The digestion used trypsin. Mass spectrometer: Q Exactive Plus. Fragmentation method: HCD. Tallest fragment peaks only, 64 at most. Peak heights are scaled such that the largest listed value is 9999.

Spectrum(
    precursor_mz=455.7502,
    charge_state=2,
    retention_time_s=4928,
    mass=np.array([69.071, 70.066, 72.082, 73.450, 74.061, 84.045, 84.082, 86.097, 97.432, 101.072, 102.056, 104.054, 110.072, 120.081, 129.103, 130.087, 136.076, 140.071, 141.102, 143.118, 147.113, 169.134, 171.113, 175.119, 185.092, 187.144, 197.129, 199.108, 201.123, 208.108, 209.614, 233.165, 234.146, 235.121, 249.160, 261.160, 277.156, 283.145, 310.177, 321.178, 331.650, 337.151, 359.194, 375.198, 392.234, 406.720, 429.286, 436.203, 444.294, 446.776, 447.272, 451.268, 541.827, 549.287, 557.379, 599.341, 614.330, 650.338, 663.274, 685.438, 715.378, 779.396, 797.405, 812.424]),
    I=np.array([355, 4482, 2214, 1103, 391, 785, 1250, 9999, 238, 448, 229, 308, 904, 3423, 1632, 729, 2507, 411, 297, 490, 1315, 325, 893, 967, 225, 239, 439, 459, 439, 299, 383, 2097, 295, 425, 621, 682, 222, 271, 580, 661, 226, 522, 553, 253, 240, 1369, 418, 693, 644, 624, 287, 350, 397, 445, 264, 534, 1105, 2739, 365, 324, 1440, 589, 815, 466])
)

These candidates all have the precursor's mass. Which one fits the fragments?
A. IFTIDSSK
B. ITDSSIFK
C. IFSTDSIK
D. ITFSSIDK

IFTIDSSK, choice A. Matching b and y ions: 8 for A, 2 for B, 4 for C and 3 for D.

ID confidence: confident
Assignments:
74.061: imm(T)
84.082: imm(K-NH3)
86.097: imm(L/I)
120.081: imm(F)
129.103: y(1)-H2O
130.087: y(1)-NH3
147.113: y(1)
233.165: a(2)
234.146: y(2)
261.160: b(2)
321.178: y(3)
436.203: y(4)
549.287: y(5)
650.338: y(6)
779.396: y(7)-H2O
797.405: y(7)